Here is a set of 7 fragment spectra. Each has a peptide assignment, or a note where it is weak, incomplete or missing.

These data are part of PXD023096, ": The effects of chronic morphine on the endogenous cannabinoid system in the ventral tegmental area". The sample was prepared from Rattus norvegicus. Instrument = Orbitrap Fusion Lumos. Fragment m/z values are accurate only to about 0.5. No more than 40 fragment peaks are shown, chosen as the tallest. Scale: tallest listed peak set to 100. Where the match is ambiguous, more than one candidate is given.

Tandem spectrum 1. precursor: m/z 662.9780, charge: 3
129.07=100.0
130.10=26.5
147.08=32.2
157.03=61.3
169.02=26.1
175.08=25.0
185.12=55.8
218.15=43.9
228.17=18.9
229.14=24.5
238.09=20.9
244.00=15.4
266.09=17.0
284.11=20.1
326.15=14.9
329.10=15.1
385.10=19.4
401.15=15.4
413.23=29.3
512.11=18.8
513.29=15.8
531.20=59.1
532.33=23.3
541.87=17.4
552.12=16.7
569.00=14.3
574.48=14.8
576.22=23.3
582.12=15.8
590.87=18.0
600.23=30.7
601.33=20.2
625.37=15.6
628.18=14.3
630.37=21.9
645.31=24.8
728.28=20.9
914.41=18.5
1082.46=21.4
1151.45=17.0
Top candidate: SPVEVKS[Phospho]PASVKS[Phospho]PSEAK - 90% or SPVEVKS[Phospho]PASVKSPS[Phospho]EAK - 10%
Identified fragments (best match): y1 = 147.08 | y2 = 218.15 | y5 = 531.20 | b2 = 185.12 | b3 = 284.11 | b4 = 413.23 | b5 = 512.11 | b12^2 = 645.31 | y1-18 = 129.07 | y6-98 = 600.23 | y9-98 = 914.41 | y11-98 = 1082.46 | y12-98^2 = 625.37 | a2 = 157.03 | b3-18 or y5^2 = 266.09 | y11^2 or b16^3 = 590.87 | y7-98 or b14-98^2 = 728.28 | parent-98^3 = 630.37

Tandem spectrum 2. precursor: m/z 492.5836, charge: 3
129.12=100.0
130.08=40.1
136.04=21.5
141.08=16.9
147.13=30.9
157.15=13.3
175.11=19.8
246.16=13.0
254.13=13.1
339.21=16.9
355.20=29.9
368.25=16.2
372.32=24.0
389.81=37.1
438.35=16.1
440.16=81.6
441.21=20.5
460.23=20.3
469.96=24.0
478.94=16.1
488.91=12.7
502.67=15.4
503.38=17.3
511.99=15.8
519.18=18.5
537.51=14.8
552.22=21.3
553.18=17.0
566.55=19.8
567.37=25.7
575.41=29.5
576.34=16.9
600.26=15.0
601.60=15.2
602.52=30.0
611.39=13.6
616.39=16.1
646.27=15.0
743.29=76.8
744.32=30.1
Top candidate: RPADIRS[Phospho]PEQVK - 99%
Identified fragments: y1 = 147.13 | y2 = 246.16 | y4 = 503.38 | y5 = 600.26 | y8^2 = 519.18 | b2 = 254.13 | b4 = 440.16 | b6^2 = 355.20 | b9^2 = 552.22 | y8-98^2 = 469.96 | b7-98^2 = 389.81 | b9-98^2 = 502.67 | a1 or y1-18 = 129.12 | parent-98^3 = 460.23 | b4 iso1 = 441.21

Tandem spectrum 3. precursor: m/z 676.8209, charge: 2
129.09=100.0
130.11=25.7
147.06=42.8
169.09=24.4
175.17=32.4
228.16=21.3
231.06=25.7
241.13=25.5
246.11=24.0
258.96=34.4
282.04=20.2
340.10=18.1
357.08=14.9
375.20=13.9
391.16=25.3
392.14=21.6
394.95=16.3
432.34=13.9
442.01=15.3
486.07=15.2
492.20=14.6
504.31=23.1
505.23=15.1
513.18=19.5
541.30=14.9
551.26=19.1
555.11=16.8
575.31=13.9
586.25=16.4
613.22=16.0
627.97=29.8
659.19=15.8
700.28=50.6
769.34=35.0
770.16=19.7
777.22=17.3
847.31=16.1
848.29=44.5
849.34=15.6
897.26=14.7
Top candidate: EEVKS[Phospho]PVEEVK - 99%
Identified fragments: y1 = 147.06 | y2 = 246.11 | y3 = 375.20 | y4 = 504.31 | y6 = 700.28 | b2 = 258.96 | b4 = 486.07 | y1-18 = 129.09 | y2-18 = 228.16 | y5-17 = 586.25 | y7-98 = 769.34 | b3-18 = 340.10 | a2 = 231.06 | parent-98^2 = 627.97 | y7-98 iso1 = 770.16

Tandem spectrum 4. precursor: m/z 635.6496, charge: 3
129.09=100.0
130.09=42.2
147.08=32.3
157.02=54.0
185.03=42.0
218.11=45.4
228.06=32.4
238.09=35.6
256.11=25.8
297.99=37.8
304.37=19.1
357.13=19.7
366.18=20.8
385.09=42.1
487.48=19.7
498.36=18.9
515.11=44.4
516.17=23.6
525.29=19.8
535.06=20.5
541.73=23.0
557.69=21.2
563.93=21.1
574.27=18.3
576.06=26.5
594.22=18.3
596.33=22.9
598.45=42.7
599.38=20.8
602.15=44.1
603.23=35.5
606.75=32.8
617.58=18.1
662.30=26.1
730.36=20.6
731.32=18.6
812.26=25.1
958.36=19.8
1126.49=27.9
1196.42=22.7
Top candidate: SPAEVKS[Phospho]PAEVKSPAEAK - 80% or SPAEVKS[Phospho]PVEAKSPAEAK - 15%
Identified fragments (best match): y1 = 147.08 | y2 = 218.11 | y6 = 602.15 | y7 = 730.36 | y7^2 = 366.18 | y9 = 958.36 | y11 = 1126.49 | y11^2 = 563.93 | y17^3 = 606.75 | b2 = 185.03 | b3 = 256.11 | b4 = 385.09 | y1-18 = 129.09 | y12-98^2 = 598.45 | y13-98^2 = 662.30 | b3-18 = 238.09 | b6-18 = 594.22 | a2 = 157.02 | a3 = 228.06 | a4 = 357.13 | y5 or y10^2 = 515.11 | y16^3 or y17-98^3 = 574.27

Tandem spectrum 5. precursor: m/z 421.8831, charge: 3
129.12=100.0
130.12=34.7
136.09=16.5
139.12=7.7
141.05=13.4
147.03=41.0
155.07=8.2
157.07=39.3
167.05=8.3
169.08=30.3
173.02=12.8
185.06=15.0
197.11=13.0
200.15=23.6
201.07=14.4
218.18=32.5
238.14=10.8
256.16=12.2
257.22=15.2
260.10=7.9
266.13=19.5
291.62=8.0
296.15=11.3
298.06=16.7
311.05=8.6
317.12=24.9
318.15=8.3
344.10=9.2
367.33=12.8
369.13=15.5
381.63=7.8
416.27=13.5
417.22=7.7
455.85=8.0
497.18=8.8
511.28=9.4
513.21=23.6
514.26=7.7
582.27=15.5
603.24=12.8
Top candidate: SPAEAKS[Phospho]PVVAK - 85% or S[Phospho]PAEAKSPVVAK - 10%
Identified fragments (best match): y1 = 147.03 | y2 = 218.18 | y3 = 317.12 | y4 = 416.27 | y5 = 513.21 | y5^2 = 257.22 | b2 = 185.06 | b3 = 256.16 | y1-18 = 129.12 | y2-18 = 200.15 | y6-98^2 = 291.62 | b2-18 = 167.05 | b3-18 = 238.14 | a2 = 157.07 | y5 iso1 = 514.26

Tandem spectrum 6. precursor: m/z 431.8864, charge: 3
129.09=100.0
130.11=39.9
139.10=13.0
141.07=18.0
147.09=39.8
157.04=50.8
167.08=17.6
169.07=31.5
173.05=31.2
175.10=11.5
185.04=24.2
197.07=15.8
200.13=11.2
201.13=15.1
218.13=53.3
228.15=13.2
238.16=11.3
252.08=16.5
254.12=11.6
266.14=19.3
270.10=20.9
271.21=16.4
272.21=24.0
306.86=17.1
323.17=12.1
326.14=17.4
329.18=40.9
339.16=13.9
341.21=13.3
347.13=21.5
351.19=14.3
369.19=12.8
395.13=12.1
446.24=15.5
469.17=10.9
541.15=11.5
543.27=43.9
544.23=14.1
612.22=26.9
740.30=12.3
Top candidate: SPATVKS[Phospho]PVEAK - 80% or S[Phospho]PATVKSPVEAK - 15%
Identified fragments (best match): y1 = 147.09 | y2 = 218.13 | y3 = 347.13 | y4 = 446.24 | y5 = 543.27 | y5^2 = 272.21 | y8^2 = 469.17 | b2 = 185.04 | y1-18 = 129.09 | y2-18 = 200.13 | y2-17 = 201.13 | y6-98^2 = 306.86 | b2-18 = 167.08 | b3-18 = 238.16 | b4-18 = 339.16 | a2 = 157.04 | a3 = 228.15 | y3-18 or a4 = 329.18 | y5 iso1 = 544.23

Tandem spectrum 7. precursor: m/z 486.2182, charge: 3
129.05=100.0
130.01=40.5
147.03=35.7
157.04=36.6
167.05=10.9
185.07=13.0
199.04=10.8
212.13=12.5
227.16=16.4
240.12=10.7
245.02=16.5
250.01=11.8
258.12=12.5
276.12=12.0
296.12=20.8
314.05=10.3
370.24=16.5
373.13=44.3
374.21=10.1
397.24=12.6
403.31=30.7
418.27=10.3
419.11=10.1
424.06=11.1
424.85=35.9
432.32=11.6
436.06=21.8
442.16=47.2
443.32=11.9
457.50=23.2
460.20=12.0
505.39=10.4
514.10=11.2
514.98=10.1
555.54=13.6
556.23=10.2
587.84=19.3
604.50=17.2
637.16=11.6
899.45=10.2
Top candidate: SPM[Oxidation]KEEAKS[Phospho]PEK - 99%
Identified fragments: y1 = 147.03 | y2 = 276.12 | y3 = 373.13 | y6^2 = 370.24 | y10^2 = 637.16 | y11^3 = 457.50 | b2 = 185.07 | b4 = 460.20 | y1-18 = 129.05 | y2-18 = 258.12 | y10-98^2 = 587.84 | b2-18 = 167.05 | b3-18 = 314.05 | a2 = 157.04 | y10^3 or y11-98^3 = 424.85 | y4-98 or b4-18 = 442.16 | y8-98 or b8-18 = 899.45 | y3 iso1 = 374.21